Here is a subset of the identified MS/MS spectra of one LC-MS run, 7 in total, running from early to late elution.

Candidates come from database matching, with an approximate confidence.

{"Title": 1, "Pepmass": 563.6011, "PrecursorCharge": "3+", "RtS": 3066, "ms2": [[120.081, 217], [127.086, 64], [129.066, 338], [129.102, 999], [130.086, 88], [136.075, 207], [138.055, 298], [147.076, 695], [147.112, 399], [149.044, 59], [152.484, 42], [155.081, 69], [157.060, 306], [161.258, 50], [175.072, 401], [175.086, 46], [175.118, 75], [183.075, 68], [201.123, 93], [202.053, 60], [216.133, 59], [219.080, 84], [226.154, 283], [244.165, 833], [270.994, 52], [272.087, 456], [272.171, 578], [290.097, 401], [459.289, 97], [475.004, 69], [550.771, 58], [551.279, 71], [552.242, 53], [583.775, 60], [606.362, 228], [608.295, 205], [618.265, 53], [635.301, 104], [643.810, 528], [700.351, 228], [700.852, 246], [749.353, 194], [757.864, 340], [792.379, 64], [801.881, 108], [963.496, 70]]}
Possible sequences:
* SSDLADHDNQFSKPK [0.99]
Mods: none
Intensity explained: 74%
Observed mass: 1687.781 Da
Stretches of unproven order: D8-Q10, S12-K13
Annotated peaks:
immonium F 120.08
y1-H2O 129.10
y1-NH3 130.09
a2 147.08
y1 147.11
b2-H2O 157.06
b2 175.07
int. SK 216.13
y2-H2O 226.15
y2 244.17
b3-H2O 272.09
b3 290.10
y4 459.29
y9 2+ 550.77
y5 606.36
y10 2+ 608.30
y11-NH3 2+ 635.30
y11 2+ 643.81
y12 2+ 700.35
y12 2+ isotope 700.85
y13-NH3 2+ 749.35
y13 2+ 757.86
y14-H2O 2+ 792.38
y8 963.50

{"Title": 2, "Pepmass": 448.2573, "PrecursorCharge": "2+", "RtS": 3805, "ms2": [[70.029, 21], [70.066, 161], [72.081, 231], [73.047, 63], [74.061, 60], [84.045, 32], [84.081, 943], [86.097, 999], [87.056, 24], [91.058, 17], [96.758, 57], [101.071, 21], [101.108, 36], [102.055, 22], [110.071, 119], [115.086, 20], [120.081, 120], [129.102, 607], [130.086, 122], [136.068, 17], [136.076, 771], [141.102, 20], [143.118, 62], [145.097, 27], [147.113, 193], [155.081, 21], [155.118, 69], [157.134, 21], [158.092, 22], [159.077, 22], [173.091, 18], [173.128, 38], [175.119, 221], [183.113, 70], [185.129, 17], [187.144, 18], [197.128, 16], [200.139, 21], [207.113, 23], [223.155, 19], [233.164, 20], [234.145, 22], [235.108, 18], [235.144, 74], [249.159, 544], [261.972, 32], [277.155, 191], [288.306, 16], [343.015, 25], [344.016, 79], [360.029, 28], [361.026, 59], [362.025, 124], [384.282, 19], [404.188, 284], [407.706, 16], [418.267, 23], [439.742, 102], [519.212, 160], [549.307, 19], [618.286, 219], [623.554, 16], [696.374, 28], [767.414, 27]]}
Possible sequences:
* KAFMGTLK [0.99]
Mods: none
Intensity explained: 45%
Observed mass: 894.500 Da
Stretches of unproven order: G5-L7
Annotated peaks:
immonium T 74.06
immonium K-NH3 84.08
immonium L/I 86.10
a1 101.11
immonium F 120.08
y1-H2O 129.10
y1-NH3 130.09
y1 147.11
b2-NH3 183.11
b2 200.14
y4 418.27
precursor-NH3 2+ 439.74
y5 549.31
y6 696.37
y7 767.41

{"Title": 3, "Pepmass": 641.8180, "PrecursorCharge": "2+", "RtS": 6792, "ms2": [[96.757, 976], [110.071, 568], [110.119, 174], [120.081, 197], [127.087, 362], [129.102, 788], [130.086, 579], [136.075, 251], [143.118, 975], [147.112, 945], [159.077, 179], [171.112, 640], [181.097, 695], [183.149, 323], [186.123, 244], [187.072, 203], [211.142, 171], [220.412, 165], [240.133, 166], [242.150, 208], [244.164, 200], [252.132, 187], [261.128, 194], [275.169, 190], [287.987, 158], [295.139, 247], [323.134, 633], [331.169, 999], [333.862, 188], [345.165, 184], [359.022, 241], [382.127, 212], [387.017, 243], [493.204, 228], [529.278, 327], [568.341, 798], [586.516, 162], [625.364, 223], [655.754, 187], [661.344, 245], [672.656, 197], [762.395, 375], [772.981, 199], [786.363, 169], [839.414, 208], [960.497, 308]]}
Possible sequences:
* [-17.0265]-QGGPPTTSDAIQK [0.99]
Mods: cyclisation to pyroglutamate on the N-terminus
Intensity explained: 30%
Observed mass: 1281.621 Da
Stretches of unproven order: Q1-G3, P5-T6, S8-I11
Annotated peaks:
y1-H2O 129.10
y1-NH3 130.09
y1 147.11
int. GPP 252.13
y2 275.17
a4 295.14
b4 323.13
y10 2+ 529.28
y6 661.34
y7 762.40
y9 960.50

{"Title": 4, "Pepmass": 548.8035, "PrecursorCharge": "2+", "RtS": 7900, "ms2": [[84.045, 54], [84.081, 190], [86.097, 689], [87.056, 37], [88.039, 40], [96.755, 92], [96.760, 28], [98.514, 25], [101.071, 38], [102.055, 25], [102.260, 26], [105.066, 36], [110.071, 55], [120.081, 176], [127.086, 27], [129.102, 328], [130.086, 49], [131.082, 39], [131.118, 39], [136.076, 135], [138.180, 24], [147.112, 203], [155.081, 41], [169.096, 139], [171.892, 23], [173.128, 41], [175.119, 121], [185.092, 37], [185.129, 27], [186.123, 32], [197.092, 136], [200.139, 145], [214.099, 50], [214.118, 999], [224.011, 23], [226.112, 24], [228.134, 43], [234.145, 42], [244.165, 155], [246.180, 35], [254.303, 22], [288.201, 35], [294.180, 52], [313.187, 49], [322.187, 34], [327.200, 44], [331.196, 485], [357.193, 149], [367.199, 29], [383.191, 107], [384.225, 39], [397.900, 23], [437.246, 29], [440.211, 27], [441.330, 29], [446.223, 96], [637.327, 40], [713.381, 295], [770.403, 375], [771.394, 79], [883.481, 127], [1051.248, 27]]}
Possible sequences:
* VNIGPGIDPSK [0.99]
Mods: none
Intensity explained: 73%
Observed mass: 1095.592 Da
Stretches of unproven order: V1-N2, P5-I7
Annotated peaks:
immonium K-NH3 84.08
immonium L/I 86.10
immonium N 87.06
immonium D 88.04
int. GP-CO 127.09
y1-H2O 129.10
y1-NH3 130.09
y1 147.11
int. GP 155.08
int. PS 185.09
a2 186.12
b2-NH3 197.09
int. NI-CO 200.14
b2 214.12
int. NI 228.13
y2 234.15
y3-H2O 313.19
b3 327.20
y3 331.20
y7 2+ 357.19
b4-NH3 367.20
int. PGID 383.19
b4 384.23
y4 446.22
y7 713.38
y8 770.40
y9 883.48

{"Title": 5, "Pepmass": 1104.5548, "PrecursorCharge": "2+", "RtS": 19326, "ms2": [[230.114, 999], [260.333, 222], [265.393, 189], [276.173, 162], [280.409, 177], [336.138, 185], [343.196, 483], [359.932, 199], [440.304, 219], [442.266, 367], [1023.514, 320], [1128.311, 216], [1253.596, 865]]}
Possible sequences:
* TQIVVEDAVTEGSYEDLLAR [0.90]
Mods: none
Intensity explained: 66%
Observed mass: 2207.095 Da
Stretches of unproven order: T1-Q2, V5-V9, T10-E11, G12-R20
Annotated peaks:
b2 230.11
b3 343.20
b4 442.27
y9 1023.51
y11 1253.60

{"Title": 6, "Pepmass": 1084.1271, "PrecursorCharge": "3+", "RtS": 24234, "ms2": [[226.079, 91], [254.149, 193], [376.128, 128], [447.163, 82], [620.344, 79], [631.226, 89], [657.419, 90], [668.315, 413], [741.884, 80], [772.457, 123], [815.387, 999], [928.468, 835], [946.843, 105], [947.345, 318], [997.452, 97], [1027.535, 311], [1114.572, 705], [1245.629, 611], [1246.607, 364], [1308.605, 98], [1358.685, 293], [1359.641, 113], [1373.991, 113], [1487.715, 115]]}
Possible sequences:
* C[+57.0215]TNASNSGHPTSC[+57.0215]C[+57.0215]SAAEIMSVLFFNTMR [0.90]
Mods: carbamidomethylation on C1, carbamidomethylation on C13 and carbamidomethylation on C14
Intensity explained: 73%
Observed mass: 3249.359 Da
Stretches of unproven order: C1-N3, S5-A17, F25-R29
Annotated peaks:
b3 376.13
b4 447.16
b6-NH3 631.23
y5 668.32
y6 815.39
y7 928.47
b18 2+ 946.84
y8 1027.54
y9 1114.57
y10 1245.63
y11 1358.69
y12 1487.72

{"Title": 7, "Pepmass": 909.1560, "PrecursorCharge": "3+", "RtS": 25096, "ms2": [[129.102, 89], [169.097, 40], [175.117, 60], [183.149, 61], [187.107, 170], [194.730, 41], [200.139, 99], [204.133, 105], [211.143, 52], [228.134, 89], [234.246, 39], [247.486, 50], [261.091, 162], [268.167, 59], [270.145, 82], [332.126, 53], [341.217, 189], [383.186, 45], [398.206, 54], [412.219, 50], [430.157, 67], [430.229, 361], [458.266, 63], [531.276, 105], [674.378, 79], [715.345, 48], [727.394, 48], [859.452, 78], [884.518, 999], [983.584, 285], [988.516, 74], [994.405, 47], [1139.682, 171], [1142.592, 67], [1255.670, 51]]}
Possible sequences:
* NLLSQGFDLPGIMEAGVVPIIIGSER [0.90]
Mods: none
Intensity explained: 63%
Observed mass: 2724.446 Da
Stretches of unproven order: N1-L2, S4-L9, P10-G11, M13-A15, G16-V17, P19-I20, I21-E25
Annotated peaks:
y1 175.12
int. LP-CO 183.15
a2 200.14
int. LP 211.14
b2 228.13
int. ME 261.09
int. LPG 268.17
int. MEA 332.13
b3 341.22
y6 674.38
y14-NH3 2+ 727.39
y8 884.52
y9 983.58
b9 988.52
y11 1139.68
b11 1142.59
b12 1255.67

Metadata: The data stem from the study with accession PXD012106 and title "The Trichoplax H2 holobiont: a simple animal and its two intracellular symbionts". Sample species: Trichoplax sp. H2. FASP digestion of pooled Trichoplax (10 or 30 animals), 0.8-3 ug peptide, nanoLC 75 cm C18 column with 460 min gradient, Q Exactive Plus. Recorded for this sample: material: whole animals. For digestion, trypsin was used. Fragmentation by HCD.